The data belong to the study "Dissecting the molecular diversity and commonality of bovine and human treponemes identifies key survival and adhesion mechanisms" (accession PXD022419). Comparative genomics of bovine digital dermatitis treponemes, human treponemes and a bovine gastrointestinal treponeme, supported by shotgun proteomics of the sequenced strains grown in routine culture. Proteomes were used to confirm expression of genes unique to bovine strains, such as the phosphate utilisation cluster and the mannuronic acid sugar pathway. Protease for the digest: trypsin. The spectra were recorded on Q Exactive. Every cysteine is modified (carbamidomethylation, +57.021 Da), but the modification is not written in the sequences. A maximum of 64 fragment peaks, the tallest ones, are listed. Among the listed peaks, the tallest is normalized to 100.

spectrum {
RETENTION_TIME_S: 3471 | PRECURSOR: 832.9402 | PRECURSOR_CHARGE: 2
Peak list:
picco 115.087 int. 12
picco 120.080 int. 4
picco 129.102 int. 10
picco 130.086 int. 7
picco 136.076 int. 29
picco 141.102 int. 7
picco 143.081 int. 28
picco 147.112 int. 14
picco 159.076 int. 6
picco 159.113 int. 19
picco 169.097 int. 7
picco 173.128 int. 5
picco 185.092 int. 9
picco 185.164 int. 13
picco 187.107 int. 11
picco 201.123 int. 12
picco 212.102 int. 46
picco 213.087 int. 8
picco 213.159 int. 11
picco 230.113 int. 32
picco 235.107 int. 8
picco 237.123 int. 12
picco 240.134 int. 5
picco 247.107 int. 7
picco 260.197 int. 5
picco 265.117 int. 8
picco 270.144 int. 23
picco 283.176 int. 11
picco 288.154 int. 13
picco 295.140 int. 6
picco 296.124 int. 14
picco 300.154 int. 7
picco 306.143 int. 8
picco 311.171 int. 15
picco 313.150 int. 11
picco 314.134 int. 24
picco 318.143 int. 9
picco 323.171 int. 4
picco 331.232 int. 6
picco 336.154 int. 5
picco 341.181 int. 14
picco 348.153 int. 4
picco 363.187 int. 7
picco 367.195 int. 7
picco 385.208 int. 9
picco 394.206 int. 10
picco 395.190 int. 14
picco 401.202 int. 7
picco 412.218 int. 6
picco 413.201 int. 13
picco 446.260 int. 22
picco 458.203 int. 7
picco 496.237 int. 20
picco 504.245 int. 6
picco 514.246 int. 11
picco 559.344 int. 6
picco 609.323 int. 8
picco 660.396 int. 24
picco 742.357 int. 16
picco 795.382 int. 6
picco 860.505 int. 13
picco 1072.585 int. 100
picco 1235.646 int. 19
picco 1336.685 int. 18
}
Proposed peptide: AASVTYPDTVTIDALK - very high, 99%
Modified residues: none | Elemental formula: C74H121N17O26 | Calculated mass: 1663.8669 Da | Explained intensity: 74% | Backbone bonds with an ion: 12 of 15 | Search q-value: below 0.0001 | Protein match: P-type Cu(+) transporter (HMPREF9195_02061, A0AA87TE69) | Location: 872-887 | Neutral mass: 1663.866 Da
Identified fragments: 1072.59 (y10), 212.10 (b3-H2O), 230.11 (b3), 136.08 (imm Y), 143.08 (b2), 314.13 (internal-PDT), 660.40 (y6), 270.14 (internal-SVT-H2O), 446.26 (y4), 159.11 (internal-SV-CO), 1235.65 (y11), 1336.69 (y12), 311.17 (b4-H2O), 147.11 (y1), 296.12 (internal-PDT-H2O), 413.20 (internal-PDTV), 288.15 (internal-SVT), 860.51 (y8), 237.12 (internal-TY-CO), 115.09 (a2), 201.12 (internal-VT), 187.11 (internal-SV), 514.25 (internal-PDTVT), 129.10 (y1-H2O), 185.09 (internal-PD-CO), 609.32 (y11-H2O^2), 265.12 (internal-TY), 213.09 (internal-PD), 247.11 (internal-TY-H2O), 401.20 (internal-TIDA), 300.15 (internal-IDA), 130.09 (y1-NH3), 169.10 (internal-SV-H2O), 331.23 (y3), 159.08 (internal-AS), 559.34 (y5), 412.22 (b5-H2O), 173.13 (internal-VT-CO), 260.20 (y2)